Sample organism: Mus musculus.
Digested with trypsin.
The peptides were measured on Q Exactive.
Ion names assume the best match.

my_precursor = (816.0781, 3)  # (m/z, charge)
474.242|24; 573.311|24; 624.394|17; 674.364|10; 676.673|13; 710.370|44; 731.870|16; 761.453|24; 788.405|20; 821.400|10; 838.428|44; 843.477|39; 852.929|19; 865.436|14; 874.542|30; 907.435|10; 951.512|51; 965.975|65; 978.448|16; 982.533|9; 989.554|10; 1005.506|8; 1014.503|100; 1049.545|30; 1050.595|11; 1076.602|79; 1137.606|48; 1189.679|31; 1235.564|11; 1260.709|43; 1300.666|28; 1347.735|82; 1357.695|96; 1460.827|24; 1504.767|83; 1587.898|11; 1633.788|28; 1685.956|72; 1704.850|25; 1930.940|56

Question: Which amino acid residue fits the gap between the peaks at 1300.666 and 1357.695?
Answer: The interval measures 57.029 and matches glycine (G), residue mass 57.021.

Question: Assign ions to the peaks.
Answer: y5 (474.242); y6 (573.311); y7 (710.370); y8 (838.428); y9 (951.512); y11 (1137.606); y12 (1300.666); y13 (1357.695); y14 (1504.767); y16 (1704.850); y16++ (852.929); y18 (1930.940); y18++ (965.975); y19++ (1014.503); y8-NH3 (821.400); y19-H2O++ (1005.506)

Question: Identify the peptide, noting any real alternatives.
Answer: LFTGPPEAEFGYSVLQHVGGGQR, confident

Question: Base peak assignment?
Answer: The annotation at m/z 1014.503 is y19++, which stands for the last 19 residues (PPEAEFGYSVLQHVGGGQR), charge 2+.